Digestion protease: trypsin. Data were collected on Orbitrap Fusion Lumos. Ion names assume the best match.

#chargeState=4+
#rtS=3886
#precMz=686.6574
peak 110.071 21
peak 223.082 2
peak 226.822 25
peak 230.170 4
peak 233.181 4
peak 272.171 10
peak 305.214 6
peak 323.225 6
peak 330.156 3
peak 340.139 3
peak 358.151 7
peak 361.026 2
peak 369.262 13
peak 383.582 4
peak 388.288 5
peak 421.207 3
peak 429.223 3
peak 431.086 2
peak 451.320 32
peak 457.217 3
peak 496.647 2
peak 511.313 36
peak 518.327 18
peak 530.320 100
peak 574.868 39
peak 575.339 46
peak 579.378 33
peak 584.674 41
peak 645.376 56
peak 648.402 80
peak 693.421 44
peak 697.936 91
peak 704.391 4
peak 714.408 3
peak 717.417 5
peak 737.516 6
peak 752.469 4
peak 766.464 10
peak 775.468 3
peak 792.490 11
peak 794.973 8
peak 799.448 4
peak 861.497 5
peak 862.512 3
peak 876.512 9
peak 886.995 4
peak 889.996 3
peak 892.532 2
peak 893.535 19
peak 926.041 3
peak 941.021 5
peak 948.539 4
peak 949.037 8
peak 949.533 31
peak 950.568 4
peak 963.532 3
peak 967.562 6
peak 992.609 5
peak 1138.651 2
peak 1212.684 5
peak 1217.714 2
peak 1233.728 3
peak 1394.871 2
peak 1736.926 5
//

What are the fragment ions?
451.320 y1 +K(tmtpro), 579.378 y3 +GA, 693.421 y4 +N, 792.490 y5 +V, 893.535 y6 +T, 992.609 y7 +V, 1212.684 y9 +GY, 737.516 b1 +(tmtpro)-K(tmtpro), 369.262 b1++, 518.327 b4++ +PSN, 574.868 b5++ +L, 648.402 b6++ +F, 1394.871 b7 +V, 697.936 b7++, 766.464 b8++ +H, 511.313 b8+++, 794.973 b9++ +G, 530.320 b9+++, 876.512 b10++ +Y, 584.674 b10+++, 926.041 b11++ +V, 775.468 y5-NH3, 1138.651 y8-NH3, 967.562 b12-H2O++, 358.151 int HGY, 421.207 int GYVT, 457.217 int VHGY, 110.071 Imm-H, 305.214 cleaved tag

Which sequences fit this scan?
(tmtpro)-K(tmtpro)PSNLFVHGYVTVNGAK(tmtpro), confident

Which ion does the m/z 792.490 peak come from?
The ion y5 accounts for m/z 792.490: the last 5 residues (VNGAK), charge 1+.

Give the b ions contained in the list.
b1, b4, b5, b6, b7, b8, b9, b10 and b11.

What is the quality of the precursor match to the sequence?
theoretical_mz=686.6573; error=+0.1 ppm.

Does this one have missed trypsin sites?
None were missed.